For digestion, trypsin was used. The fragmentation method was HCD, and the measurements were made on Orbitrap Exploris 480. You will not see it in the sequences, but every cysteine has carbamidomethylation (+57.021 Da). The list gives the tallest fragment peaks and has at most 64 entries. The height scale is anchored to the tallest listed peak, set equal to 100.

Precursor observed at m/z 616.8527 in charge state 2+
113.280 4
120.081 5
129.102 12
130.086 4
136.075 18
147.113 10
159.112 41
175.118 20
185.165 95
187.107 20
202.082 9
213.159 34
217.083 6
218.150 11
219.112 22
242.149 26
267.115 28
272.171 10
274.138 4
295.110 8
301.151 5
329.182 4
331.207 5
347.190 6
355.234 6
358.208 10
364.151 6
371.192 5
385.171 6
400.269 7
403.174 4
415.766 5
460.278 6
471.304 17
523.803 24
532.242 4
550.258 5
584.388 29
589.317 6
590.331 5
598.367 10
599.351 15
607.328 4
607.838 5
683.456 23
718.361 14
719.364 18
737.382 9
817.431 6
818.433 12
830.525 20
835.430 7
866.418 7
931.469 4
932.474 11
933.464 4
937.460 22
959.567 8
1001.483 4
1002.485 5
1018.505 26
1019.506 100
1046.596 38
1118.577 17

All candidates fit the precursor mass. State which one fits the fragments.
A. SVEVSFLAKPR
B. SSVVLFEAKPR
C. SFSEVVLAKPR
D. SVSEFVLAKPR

Final answer: D, SVSEFVLAKPR. The b and y ion matches total 8 for A, 6 for B, 7 for C and 14 for D.

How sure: very high, 99%
What each peak is: imm F = 120.08; a2 = 159.11; y1 = 175.12; b2 = 187.11; y2 = 272.17; b3 = 274.14; SEF internal = 364.15; b4-H2O = 385.17; y3 = 400.27; y7 2+ = 415.77; y4 = 471.30; y9 2+ = 523.80; b5-H2O = 532.24; b5 = 550.26; y5 = 584.39; y6 = 683.46; y7 = 830.53; y8 = 959.57; y9 = 1046.60